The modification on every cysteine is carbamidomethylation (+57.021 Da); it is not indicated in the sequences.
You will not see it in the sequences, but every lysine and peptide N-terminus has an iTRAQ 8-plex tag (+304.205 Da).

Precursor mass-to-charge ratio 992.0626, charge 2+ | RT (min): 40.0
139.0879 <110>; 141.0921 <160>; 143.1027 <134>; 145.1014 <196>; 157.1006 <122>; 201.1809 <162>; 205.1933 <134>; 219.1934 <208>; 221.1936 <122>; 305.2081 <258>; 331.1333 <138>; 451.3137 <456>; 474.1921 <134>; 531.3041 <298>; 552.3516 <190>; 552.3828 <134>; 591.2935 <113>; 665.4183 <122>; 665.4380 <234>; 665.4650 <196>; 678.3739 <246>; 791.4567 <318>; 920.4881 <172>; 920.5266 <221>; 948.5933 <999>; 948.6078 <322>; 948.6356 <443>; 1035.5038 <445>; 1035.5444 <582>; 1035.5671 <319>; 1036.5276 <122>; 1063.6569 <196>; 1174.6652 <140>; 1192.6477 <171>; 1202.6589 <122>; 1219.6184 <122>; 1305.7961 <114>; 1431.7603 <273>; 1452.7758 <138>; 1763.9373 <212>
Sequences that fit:
1. PEFLEDPSVLTK [0.99]
PTMs: only the fixed ones; Elemental formula: C77[13C]14H147N19[15N]2O27; Error: -4.0 ppm; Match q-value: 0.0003; Source protein: Thymopoietin (TMPO, A0ABI7Z603); Measured neutral mass: 1982.111 Da; Residues the ladder does not order: P1-E2, P7-S8
Fragment matches: [(451.3137, "y1"), (665.4380, "y3"), (948.6078, "y6"), (531.3041, "b2"), (678.3739, "b3"), (791.4567, "b4"), (920.4881, "b5"), (1035.5444, "b6"), (1219.6184, "b8"), (1431.7603, "b10"), (1174.6652, "y8-18")]

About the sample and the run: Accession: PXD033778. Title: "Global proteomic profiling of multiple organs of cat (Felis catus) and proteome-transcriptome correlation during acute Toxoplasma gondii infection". The biological source of the sample is Felis catus. The sample: time: 7 days post-infection. enzyme=trypsin. Instrument for these spectra: TripleTOF 5600.